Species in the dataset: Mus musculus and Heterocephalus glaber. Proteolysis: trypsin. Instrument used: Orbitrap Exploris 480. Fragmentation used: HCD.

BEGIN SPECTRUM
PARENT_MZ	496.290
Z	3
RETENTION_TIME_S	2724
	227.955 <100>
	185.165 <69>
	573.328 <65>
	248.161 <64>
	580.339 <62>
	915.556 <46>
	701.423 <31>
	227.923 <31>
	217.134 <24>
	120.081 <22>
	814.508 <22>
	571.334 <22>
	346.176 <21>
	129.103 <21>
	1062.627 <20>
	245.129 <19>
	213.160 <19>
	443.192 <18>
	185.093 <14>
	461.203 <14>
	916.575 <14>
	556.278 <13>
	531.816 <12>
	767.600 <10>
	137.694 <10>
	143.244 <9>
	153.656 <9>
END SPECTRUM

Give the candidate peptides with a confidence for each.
{"VLDPFTIKPLDTK": "confident"}

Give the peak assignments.
120.081 [F immonium]; 129.103 [y1-H2O]; 185.165 [a2]; 213.160 [b2]; 217.134 [PF-CO internal]; 245.129 [PF internal]; 248.161 [y2]; 346.176 [PFT internal]; 461.203 [DPFT internal]; 531.816 [y9++]; 571.334 [y10-H2O++]; 573.328 [y5]; 580.339 [y10++]; 701.423 [y6]; 814.508 [y7]; 915.556 [y8]; 1062.627 [y9]

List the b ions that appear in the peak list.
b2.

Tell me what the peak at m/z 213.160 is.
Assignment for m/z 213.160: b2, i.e. the first 2 residues (VL), charge 1+.

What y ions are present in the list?
y2, y5, y6, y7, y8, y9 and y10.

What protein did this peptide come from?
Transketolase (TKT, A0A0P6K577, Heterocephalus glaber), residues 531 to 543; the same sequence is also encoded elsewhere (other genes: 1).